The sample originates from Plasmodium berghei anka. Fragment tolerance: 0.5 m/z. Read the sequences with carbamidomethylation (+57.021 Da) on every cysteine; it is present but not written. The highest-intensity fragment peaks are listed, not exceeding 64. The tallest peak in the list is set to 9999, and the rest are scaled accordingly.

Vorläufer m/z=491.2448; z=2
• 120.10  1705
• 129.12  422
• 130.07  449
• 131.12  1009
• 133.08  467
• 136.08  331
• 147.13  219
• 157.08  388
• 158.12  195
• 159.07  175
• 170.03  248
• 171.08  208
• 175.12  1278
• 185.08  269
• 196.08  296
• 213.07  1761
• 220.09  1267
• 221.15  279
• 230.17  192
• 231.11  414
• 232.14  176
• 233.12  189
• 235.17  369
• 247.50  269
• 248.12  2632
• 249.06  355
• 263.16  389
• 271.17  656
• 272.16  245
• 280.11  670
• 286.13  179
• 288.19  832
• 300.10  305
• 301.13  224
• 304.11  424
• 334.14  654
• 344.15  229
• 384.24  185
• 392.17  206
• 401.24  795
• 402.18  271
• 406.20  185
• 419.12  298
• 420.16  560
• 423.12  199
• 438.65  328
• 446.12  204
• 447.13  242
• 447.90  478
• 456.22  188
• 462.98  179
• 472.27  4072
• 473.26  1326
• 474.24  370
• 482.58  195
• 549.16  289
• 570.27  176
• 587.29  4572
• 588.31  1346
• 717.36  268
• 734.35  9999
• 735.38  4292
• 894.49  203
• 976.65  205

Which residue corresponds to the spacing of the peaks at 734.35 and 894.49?
The peaks are 160.14 apart, matching cysteine (C) with carbamidomethylation with residue mass 160.03.

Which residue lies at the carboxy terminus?
Residue: arginine (R).

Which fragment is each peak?
734.35 y6; 587.29 y5; 735.38 y6 13C; 472.27 y4; 248.12 b2; 120.10 Imm-F; 588.31 y5 13C; 473.26 y4 13C; 175.12 y1; 220.09 a2; 288.19 y2; 401.24 y3; 271.17 y2-NH3; 157.08 y1-H2O; 402.18 y3 13C; 717.36 y6-NH3; 894.49 y7

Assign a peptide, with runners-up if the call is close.
SCFDAILR, 99%

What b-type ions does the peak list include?
b2.